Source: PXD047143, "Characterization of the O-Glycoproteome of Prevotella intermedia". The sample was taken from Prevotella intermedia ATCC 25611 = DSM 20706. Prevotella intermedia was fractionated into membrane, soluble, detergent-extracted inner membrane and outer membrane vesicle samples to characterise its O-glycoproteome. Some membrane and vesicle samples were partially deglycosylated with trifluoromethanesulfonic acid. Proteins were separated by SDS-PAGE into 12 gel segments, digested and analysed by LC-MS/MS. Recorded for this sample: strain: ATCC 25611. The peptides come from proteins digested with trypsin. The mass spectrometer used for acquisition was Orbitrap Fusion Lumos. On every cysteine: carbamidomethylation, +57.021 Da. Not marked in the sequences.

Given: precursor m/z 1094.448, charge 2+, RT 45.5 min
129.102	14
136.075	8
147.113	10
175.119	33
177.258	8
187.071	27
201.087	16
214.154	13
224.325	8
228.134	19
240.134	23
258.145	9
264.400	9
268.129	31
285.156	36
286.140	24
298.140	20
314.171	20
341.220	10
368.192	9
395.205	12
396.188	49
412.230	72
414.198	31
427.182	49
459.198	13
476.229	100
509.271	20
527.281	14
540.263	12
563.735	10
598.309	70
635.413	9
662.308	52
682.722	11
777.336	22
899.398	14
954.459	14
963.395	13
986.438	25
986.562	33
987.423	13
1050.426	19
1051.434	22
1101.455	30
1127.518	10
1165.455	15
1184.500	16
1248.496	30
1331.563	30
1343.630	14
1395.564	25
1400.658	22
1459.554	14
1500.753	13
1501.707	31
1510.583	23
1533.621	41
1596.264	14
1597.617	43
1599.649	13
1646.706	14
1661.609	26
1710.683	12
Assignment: EGVQLSDFM(ox)DSGEDWPGM(ox)R
How sure: 99%
Alternatives: none
Modified residues: oxidation on M9 and oxidation on M18; Calculated monoisotopic mass: 2186.8885 Da; Share of listed intensity explained: 62%; Bond coverage: 12 of 18; Stretches of unproven order: E1-G2, S6-D7, F8-M9, G12-E13, P16-M18
Assignments: 175.12 is y1; 476.23 is y4; 662.31 is y5; 777.34 is y6; 963.40 is y8; 1050.43 is y9; 1165.46 is y10; 1459.55 is y12; 1661.61 is y14; 187.07 is b2; 286.14 is b3; 414.20 is b4; 527.28 is b5; 412.23 is y4-CH4SO; 459.20 is y4-NH3; 598.31 is y5-CH4SO; 899.40 is y8-CH4SO; 986.44 is y9-CH4SO; 1101.46 is y10-CH4SO; 1248.50 is y11-CH4SO; 1395.56 is y12-CH4SO; 1510.58 is y13-CH4SO; 1597.62 is y14-CH4SO; 268.13 is b3-H2O; 396.19 is b4-H2O; 509.27 is b5-H2O; 258.15 is a3; 285.16 is int GVQ; 341.22 is int VQL; 1051.43 is y9+i